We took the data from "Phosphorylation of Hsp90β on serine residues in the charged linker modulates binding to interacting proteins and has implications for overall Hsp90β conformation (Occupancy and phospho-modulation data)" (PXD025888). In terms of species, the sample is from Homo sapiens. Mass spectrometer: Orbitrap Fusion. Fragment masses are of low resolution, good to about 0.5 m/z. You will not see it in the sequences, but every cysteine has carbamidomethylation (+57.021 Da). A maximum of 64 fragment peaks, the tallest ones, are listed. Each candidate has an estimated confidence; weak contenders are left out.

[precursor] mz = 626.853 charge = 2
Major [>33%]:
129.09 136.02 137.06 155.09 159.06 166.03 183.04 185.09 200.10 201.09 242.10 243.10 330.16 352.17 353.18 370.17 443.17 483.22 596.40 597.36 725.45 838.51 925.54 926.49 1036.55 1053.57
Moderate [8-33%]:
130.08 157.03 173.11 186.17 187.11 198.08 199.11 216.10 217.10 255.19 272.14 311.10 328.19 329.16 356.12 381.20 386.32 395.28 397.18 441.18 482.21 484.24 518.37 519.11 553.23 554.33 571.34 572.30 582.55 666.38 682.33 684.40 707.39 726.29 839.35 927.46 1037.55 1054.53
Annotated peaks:
m/z 155.09: y1
m/z 242.10: y2
m/z 370.17: y3
m/z 483.22: y4
m/z 596.40: y5
m/z 725.45: y6
m/z 838.51: y7
m/z 925.54: y8
m/z 1053.57: y9
m/z 200.10: b2
m/z 328.19: b3
m/z 137.06: y1-H2O
m/z 707.39: y6-H2O
m/z 183.04: b2-NH3
m/z 311.10: b3-NH3
m/z 397.18: b4-H2O
m/z 484.24: y4 13C
m/z 726.29: y6 13C
m/z 926.49: y8 13C
m/z 1054.53: y9 13C
Shortlist:
#1 AQQSLELIQSK[Label:13C(6)15N(2)] (confidence 0.99)
Mods: a heavy SILAC label on K11
Share of listed intensity explained: 43%
Measured neutral mass: 1251.691 Da